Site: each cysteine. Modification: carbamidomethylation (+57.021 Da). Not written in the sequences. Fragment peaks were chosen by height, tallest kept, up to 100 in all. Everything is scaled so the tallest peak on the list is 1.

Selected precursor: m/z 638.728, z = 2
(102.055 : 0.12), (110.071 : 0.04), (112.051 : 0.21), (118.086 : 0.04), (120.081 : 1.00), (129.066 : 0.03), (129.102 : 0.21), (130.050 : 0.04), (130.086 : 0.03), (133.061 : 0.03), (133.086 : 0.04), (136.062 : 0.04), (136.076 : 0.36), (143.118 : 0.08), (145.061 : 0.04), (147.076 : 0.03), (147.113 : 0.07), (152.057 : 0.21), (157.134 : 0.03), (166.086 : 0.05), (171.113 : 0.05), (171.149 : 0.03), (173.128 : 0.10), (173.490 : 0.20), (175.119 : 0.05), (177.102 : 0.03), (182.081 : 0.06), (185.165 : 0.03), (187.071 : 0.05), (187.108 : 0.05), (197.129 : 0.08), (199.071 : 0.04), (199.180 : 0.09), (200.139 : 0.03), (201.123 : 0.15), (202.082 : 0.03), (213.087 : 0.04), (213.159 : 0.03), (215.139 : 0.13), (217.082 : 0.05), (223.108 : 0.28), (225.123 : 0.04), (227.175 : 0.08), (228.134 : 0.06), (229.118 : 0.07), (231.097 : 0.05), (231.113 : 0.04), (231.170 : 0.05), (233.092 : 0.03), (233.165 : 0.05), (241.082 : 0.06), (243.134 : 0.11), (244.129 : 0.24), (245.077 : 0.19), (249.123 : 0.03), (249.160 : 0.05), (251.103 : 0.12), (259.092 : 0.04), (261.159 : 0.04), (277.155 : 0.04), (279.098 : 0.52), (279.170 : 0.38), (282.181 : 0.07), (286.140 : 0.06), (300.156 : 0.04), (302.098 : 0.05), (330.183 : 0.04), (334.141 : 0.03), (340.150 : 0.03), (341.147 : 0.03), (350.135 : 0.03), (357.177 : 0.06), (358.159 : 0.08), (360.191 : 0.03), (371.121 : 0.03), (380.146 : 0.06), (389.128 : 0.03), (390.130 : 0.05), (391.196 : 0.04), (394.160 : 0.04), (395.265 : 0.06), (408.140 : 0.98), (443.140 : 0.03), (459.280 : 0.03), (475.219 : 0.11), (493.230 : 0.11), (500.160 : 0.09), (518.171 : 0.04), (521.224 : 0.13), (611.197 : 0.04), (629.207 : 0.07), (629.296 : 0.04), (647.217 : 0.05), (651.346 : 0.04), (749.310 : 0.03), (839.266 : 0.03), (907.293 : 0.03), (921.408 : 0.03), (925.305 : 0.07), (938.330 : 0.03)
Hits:
- EESDGEYDEFG (0.80)
What each peak is:
102.055,a1
120.081,immonium F
136.076,immonium Y
223.108,y2
231.097,a2
241.082,b2-18
259.092,b2
302.098,int DGE
334.141,y3-18
350.135,int GEY
389.128,int ESDG
390.130,int EYD-18
408.140,int EYD
443.140,b4-18
500.160,b5-18
518.171,b5
629.207,b6-18
647.217,b6
907.293,b8-18
925.305,b8

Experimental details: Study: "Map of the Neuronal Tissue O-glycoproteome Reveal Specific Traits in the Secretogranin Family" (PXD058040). The sample originates from Homo sapiens. The sample: strain: SH-SY5Y; material: conditioned culture medium (secretome); genotype: wild type; medium: serum-free RPMI. The proteins had been digested by trypsin. Instrument: Orbitrap Fusion; fragmentation: HCD.